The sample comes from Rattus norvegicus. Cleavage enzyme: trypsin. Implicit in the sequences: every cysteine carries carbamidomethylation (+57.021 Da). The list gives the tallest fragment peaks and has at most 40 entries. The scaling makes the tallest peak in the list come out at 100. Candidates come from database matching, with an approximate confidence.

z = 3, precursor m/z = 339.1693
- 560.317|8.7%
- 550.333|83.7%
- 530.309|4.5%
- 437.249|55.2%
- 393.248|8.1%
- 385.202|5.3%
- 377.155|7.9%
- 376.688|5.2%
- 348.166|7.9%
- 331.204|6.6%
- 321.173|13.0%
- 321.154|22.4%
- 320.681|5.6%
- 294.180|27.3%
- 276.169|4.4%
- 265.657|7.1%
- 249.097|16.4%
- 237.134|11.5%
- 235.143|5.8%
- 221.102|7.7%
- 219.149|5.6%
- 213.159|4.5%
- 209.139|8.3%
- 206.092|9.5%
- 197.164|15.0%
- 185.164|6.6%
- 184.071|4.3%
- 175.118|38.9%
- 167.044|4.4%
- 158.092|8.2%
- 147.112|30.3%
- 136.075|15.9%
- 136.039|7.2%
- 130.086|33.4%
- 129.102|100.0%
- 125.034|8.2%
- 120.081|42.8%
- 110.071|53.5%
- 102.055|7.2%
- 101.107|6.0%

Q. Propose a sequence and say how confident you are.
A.
  NNEQHVFK, probability 0.98

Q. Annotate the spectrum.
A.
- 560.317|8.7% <?>
- 550.333|83.7% <?>
- 530.309|4.5% <y4>
- 437.249|55.2% <?>
- 393.248|8.1% <y3>
- 385.202|5.3% <y6-H2O++>
- 377.155|7.9% <?>
- 376.688|5.2% <?>
- 348.166|7.9% <?>
- 331.204|6.6% <?>
- 321.173|13.0% <y5-NH3++>
- 321.154|22.4% <?>
- 320.681|5.6% <?>
- 294.180|27.3% <y2>
- 276.169|4.4% <y2-H2O>
- 265.657|7.1% <y4++>
- 249.097|16.4% <?>
- 237.134|11.5% <?>
- 235.143|5.8% <?>
- 221.102|7.7% <?>
- 219.149|5.6% <?>
- 213.159|4.5% <?>
- 209.139|8.3% <?>
- 206.092|9.5% <?>
- 197.164|15.0% <?>
- 185.164|6.6% <?>
- 184.071|4.3% <?>
- 175.118|38.9% <?>
- 167.044|4.4% <?>
- 158.092|8.2% <?>
- 147.112|30.3% <y1>
- 136.075|15.9% <?>
- 136.039|7.2% <?>
- 130.086|33.4% <y1-NH3>
- 129.102|100.0% <y1-H2O>
- 125.034|8.2% <?>
- 120.081|42.8% <F immonium>
- 110.071|53.5% <H immonium>
- 102.055|7.2% <E immonium>
- 101.107|6.0% <K immonium>